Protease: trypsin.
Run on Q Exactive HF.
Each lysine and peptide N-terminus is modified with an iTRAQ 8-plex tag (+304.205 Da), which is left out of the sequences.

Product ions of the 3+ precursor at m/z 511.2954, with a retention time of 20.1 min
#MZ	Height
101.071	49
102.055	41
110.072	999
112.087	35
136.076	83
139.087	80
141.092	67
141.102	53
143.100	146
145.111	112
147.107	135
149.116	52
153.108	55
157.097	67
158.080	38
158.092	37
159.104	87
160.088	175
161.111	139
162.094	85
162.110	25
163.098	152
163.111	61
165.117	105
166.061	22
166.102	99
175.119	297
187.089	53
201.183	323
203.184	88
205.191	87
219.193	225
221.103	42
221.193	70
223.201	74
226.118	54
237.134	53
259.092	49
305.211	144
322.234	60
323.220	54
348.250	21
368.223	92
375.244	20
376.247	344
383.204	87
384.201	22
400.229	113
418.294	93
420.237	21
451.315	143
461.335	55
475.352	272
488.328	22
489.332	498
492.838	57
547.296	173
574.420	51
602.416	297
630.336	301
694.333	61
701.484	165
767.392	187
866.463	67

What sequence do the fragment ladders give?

A precursor at m/z 511.2954 with charge 3+ means a neutral mass of 1530.864 Da.

For the y series, read from the C-terminus and start from water plus a proton (19.018):
y1 175.119: +156.101 = R
y3 400.229: +225.110 = maybe P + Q; order not shown
y4 547.296: +147.067 = F
y5 694.333: +147.037 = M(+15.99)
Delta mass, final y ion to intact peptide (MH+): 837.54 = maybe K(+304.21) + T, after taking off the terminal +304.21; order not shown

Here is the b series, read from the N-terminus and starting from a proton (1.007):
b1 376.247: +375.240 = A with the terminal +304.21
b2 489.332: +113.085 = L/I
b3 602.416: +113.084 = L/I
b4 701.484: +99.068 = V

b 701.484 plus y 694.333 differs from the neutral mass plus two protons by 137.06 = H

From these steps alone: ALLVHM[+15.9949]F[225.110]R. Any L could be I.

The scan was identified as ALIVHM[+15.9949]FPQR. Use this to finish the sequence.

PQ accounts for the 225.110 gap (calc. 225.111).
The peptide's calculated mass is 1530.865 Da.

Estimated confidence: 99%
Peak labels:
101.071 Imm-Q
110.072 Imm-H
112.087 Imm-R-NH3
158.092 y1-NH3
175.119 y1
226.118 int(PQ)
237.134 int(VH)
305.211 tag ion
348.250 a1
376.247 b1
383.204 y3-NH3
400.229 y3
461.335 a2
489.332 b2
547.296 y4
574.420 a3
602.416 b3
630.336 y5-CH4SO
694.333 y5
701.484 b4
767.392 y6-CH4SO
866.463 y7-CH4SO